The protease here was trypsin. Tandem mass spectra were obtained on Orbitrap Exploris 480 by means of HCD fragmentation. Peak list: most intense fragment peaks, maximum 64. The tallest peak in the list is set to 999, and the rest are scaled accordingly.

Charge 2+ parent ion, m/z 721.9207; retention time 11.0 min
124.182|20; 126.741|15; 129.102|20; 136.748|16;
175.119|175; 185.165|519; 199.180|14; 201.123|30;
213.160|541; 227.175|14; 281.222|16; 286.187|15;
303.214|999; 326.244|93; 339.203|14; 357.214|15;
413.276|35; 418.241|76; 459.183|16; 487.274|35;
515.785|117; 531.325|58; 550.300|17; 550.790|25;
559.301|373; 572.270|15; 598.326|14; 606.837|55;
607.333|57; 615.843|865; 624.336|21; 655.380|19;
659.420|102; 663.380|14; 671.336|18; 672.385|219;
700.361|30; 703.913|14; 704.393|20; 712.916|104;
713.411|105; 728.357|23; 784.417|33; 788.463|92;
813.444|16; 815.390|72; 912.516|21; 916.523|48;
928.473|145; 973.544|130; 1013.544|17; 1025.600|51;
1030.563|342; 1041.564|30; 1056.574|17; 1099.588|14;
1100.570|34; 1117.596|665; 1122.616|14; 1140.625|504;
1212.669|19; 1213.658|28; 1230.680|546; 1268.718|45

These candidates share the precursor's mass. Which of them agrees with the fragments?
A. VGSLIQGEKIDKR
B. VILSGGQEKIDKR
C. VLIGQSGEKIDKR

Best fit: B
Matched ions (b and y): 16 for A, 25 for B and 19 for C.

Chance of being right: 99%
Fragment matches: y1 (175.119), a2 (185.165), internal-IL-CO (199.180), internal-LS (201.123), b2 (213.160), internal-IL (227.175), y2-NH3 (286.187), y2 (303.214), b3 (326.244), internal-KID (357.214), b4 (413.276), y3 (418.241), y8^2 (487.274), y9^2 (515.785), y4 (531.325), y10-H2O^2 (550.300), y10-NH3^2 (550.790), y10^2 (559.301), y11-H2O^2 (606.837), y11-NH3^2 (607.333), y11^2 (615.843), b7 (655.380), y5 (659.420), y12-H2O^2 (663.380), y12^2 (672.385), parent-H2O^2 (712.916), parent-NH3^2 (713.411), b8 (784.417), y6 (788.463), b9 (912.516), y7 (916.523), y8 (973.544), y9-NH3 (1013.544), b10 (1025.600), y9 (1030.563), y10-H2O (1099.588), y10-NH3 (1100.570), y10 (1117.596), b11-H2O (1122.616), b11 (1140.625), y11-H2O (1212.669), y11-NH3 (1213.658), y11 (1230.680), b12 (1268.718)